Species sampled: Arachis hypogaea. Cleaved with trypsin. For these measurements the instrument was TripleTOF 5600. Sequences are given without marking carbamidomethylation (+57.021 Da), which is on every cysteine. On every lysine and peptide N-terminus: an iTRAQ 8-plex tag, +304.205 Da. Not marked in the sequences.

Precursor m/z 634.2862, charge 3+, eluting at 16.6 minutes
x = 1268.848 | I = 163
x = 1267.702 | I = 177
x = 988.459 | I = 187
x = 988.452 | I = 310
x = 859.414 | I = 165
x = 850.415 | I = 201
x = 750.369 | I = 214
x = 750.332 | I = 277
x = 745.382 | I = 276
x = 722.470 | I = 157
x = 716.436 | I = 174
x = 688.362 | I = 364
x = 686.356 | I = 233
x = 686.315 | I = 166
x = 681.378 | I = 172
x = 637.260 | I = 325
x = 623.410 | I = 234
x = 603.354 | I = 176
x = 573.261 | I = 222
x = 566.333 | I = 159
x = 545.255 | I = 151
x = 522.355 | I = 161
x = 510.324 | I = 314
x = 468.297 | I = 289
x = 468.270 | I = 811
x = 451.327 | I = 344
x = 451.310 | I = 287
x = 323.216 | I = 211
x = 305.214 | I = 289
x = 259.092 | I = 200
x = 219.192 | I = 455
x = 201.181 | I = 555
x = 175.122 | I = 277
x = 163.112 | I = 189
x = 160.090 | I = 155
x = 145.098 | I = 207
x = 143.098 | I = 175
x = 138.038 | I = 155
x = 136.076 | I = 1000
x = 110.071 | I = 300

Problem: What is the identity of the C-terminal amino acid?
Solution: The residue is arginine (R).

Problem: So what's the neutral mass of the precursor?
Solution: 1899.837 Da; that is (m/z − 1.00728) times 3.

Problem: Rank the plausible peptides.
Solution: YYGGNEYIDM(+15.99)AER, probability 99%

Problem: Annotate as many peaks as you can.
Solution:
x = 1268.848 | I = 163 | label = unknown
x = 1267.702 | I = 177 | label = unknown
x = 988.459 | I = 187 | label = b6
x = 988.452 | I = 310 | label = unknown
x = 859.414 | I = 165 | label = b5
x = 850.415 | I = 201 | label = unknown
x = 750.369 | I = 214 | label = unknown
x = 750.332 | I = 277 | label = y6
x = 745.382 | I = 276 | label = b4
x = 722.470 | I = 157 | label = unknown
x = 716.436 | I = 174 | label = unknown
x = 688.362 | I = 364 | label = b3
x = 686.356 | I = 233 | label = unknown
x = 686.315 | I = 166 | label = unknown
x = 681.378 | I = 172 | label = unknown
x = 637.260 | I = 325 | label = y5
x = 623.410 | I = 234 | label = unknown
x = 603.354 | I = 176 | label = a2
x = 573.261 | I = 222 | label = y5-CH4SO
x = 566.333 | I = 159 | label = unknown
x = 545.255 | I = 151 | label = unknown
x = 522.355 | I = 161 | label = unknown
x = 510.324 | I = 314 | label = unknown
x = 468.297 | I = 289 | label = unknown
x = 468.270 | I = 811 | label = b1
x = 451.327 | I = 344 | label = unknown
x = 451.310 | I = 287 | label = unknown
x = 323.216 | I = 211 | label = unknown
x = 305.214 | I = 289 | label = unknown
x = 259.092 | I = 200 | label = unknown
x = 219.192 | I = 455 | label = unknown
x = 201.181 | I = 555 | label = unknown
x = 175.122 | I = 277 | label = y1
x = 163.112 | I = 189 | label = unknown
x = 160.090 | I = 155 | label = unknown
x = 145.098 | I = 207 | label = unknown
x = 143.098 | I = 175 | label = unknown
x = 138.038 | I = 155 | label = unknown
x = 136.076 | I = 1000 | label = imm. Y
x = 110.071 | I = 300 | label = unknown

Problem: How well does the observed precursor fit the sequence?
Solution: The m/z calculates to 634.2945, so the error is -13.0 ppm.

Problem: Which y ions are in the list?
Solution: y1, y5 and y6.

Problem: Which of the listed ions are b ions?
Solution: b1, b3, b4, b5 and b6.

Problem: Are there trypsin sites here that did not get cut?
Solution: Zero.